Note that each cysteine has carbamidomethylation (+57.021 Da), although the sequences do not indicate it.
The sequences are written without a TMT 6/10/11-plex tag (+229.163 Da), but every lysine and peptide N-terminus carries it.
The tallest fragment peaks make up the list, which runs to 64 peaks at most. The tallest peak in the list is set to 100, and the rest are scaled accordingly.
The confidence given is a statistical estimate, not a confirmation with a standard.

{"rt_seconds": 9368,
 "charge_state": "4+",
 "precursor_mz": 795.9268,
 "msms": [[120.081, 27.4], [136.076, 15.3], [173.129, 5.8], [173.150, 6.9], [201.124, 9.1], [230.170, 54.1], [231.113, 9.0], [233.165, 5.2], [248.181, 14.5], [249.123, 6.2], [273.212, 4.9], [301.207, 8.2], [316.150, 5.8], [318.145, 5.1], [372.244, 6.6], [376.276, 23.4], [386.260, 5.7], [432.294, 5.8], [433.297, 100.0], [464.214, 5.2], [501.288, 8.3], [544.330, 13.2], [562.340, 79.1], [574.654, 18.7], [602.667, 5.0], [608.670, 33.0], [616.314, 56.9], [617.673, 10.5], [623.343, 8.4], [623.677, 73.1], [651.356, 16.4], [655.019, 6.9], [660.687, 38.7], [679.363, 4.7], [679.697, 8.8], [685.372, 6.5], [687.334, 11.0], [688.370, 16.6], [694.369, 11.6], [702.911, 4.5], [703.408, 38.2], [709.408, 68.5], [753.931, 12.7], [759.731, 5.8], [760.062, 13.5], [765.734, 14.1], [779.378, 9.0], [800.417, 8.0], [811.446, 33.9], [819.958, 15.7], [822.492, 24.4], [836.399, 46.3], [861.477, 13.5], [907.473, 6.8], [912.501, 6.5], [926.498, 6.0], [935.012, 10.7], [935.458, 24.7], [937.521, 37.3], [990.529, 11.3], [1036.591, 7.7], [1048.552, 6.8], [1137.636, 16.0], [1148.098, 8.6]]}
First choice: AAEDYGVIKTDM[Oxidation]FQTVDLFEGK, probability 0.99
Mods: oxidation on M12 | Molecular formula: C135[13C]12H229N28[15N]3O44S | Precursor error: +3.5 ppm | Cleavages seen: 18 of 21 | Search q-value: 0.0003 | From protein: Transgelin (TAGLN, Q01995) | Location: 100-121 | Precursor neutral mass: 3179.678 Da | Residues the ladder does not order: V7-I8, M12-Q14
Marked peaks: imm(F) = 120.081, imm(Y) = 136.076, int TV-CO = 173.129, int TV = 201.124, tag ion = 230.170, a(1) = 273.212, b(1) = 301.207, int TVD = 316.150, b(2) = 372.244, y(1) = 376.276, y(2) = 433.297, b(3) = 501.288, y(3)-H2O = 544.330, y(3) = 562.340, b(4) = 616.314, b(9) 2+ = 703.408, y(4) = 709.408, b(10) 2+ = 753.931, b(5) = 779.378, b(11) 2+ = 811.446, y(5) = 822.492, b(6) = 836.399, y(6) = 937.521, y(7) = 1036.591, b(8) = 1048.552, y(8) = 1137.636

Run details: Taxon: Homo sapiens. Experimental condition: material: lung tissue; clinical group: never-smoker lung adenocarcinoma without EGFR or ALK alteration; extract: tryptic peptides, high-pH reversed-phase fraction, global proteome; fraction: 19. The protease used was trypsin. Which instrument and fragmentation? Q Exactive and HCD.